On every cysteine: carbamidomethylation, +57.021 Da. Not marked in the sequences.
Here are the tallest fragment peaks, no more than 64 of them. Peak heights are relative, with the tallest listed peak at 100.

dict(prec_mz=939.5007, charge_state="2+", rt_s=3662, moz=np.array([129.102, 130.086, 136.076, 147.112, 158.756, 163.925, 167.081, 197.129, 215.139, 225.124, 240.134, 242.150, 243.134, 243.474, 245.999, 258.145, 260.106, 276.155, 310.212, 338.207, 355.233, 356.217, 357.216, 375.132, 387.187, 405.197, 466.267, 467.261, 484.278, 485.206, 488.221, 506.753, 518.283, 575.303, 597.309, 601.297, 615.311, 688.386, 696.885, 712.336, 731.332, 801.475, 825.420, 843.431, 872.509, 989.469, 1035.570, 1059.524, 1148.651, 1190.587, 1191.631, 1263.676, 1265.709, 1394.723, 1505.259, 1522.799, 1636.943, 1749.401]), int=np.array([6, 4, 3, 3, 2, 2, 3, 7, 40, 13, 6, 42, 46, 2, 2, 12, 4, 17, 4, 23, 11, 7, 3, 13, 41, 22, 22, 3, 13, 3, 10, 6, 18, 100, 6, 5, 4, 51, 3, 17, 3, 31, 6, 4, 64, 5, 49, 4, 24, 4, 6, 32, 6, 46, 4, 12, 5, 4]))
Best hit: ELLQMDLYALLGIEEK
ID confidence: 99%
Modifications: none
Monoisotopic mass: 1876.9856 Da
Precursor error: +0.7 ppm
Precursor neutral mass: 1876.987 Da
Stretches of unproven order: E1-L2
Peak labels: [(147.112, "y1"), (276.155, "y2"), (405.197, "y3"), (518.283, "y4"), (575.303, "y5"), (688.386, "y6"), (801.475, "y7"), (872.509, "y8"), (1035.570, "y9"), (1148.651, "y10"), (1263.676, "y11"), (1394.723, "y12"), (1522.799, "y13"), (243.134, "b2"), (356.217, "b3"), (484.278, "b4"), (615.311, "b5"), (843.431, "b7"), (129.102, "y1-18"), (130.086, "y1-17"), (258.145, "y2-18"), (387.187, "y3-18"), (225.124, "b2-18"), (338.207, "b3-18"), (466.267, "b4-18"), (597.309, "b5-18"), (712.336, "b6-18"), (825.420, "b7-18"), (989.469, "b8-17"), (1059.524, "b9-18"), (215.139, "a2"), (242.150, "internal LQ"), (260.106, "internal QM"), (355.233, "internal LLQ"), (375.132, "internal QMD"), (488.221, "internal LQMD"), (136.076, "Y immonium")]

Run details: organism=Homo sapiens. The protease here was trypsin. Fragmentation | HCD.